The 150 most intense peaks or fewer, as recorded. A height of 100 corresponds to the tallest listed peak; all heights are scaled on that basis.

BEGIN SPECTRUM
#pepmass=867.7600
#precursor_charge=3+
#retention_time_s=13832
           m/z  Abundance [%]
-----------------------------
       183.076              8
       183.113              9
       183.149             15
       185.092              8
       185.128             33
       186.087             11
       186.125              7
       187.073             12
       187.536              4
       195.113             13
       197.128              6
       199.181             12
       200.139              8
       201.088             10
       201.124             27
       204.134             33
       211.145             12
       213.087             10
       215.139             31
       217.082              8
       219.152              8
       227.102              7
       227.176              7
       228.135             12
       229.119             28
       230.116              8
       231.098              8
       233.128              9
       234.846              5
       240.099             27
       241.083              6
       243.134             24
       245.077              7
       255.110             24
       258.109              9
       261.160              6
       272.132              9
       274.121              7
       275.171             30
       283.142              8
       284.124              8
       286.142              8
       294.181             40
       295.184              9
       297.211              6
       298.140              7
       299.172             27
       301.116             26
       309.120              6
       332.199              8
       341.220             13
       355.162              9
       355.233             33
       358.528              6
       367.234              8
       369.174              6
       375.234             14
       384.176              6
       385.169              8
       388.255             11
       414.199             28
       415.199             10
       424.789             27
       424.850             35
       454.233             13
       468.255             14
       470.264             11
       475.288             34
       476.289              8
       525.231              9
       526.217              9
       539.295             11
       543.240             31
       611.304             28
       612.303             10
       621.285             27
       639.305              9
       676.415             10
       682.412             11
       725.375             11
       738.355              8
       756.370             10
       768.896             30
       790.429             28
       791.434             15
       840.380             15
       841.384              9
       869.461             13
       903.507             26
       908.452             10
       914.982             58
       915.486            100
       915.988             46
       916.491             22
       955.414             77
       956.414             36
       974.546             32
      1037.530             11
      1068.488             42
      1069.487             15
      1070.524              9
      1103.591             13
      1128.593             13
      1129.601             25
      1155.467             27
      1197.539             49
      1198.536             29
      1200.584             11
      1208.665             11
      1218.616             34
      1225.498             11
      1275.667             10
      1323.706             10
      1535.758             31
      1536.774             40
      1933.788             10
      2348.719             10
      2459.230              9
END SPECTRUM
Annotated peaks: y2+ +GK at 204.134; y3+ +A at 275.171; y4+ +L at 388.255; y5+ +S at 475.288; y8+ +DSI at 790.429; y9+ +L at 903.507; y10+ +A at 974.546; y11+ +E at 1103.591; y13+ +AT at 1275.667; b2+ +DR at 272.132; b4+ +PV at 468.255; b5+ +A at 539.295; b8+ +GED at 840.380; b9+ +D at 955.414; b10+ +L at 1068.488; b11+ +E at 1197.539; y2-H2O+ at 186.125; b2-NH3+ at 255.110; int. VAG at 228.135; int. AGE-H2O at 240.099; int. AGE at 258.109; y5+ 13C at 476.289; y8+ 13C at 791.434; b8+ 13C at 841.384; b9+ 13C at 956.414; b10+ 13C at 1069.487; b11+ 13C at 1198.536
Peptide: DRPVAGEDDLEQATEALDSISLAGK isolated at M+1 - good
Molecular formula: C108H178N30O44
Monoisotopic mass: 2599.2613 Da
From protein: WD repeat-containing protein 81 (WDR81, Q562E7)
Protein positions: 650-674
Taxon: Homo sapiens
Observed mass: 2600.258 Da (M+1 peak)
Order taken from the database: D1-R2, P3-V4, G6-D8, A13-T14, D18-I20, G24-K25

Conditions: The biological source of the sample is Homo sapiens. Experimental condition: material: eutopic endometrial stromal cells; method: SILAC spike-in standard, Q Exactive LC-MS/MS. The peptides result from digestion with trypsin. For these spectra the fragmentation method was HCD.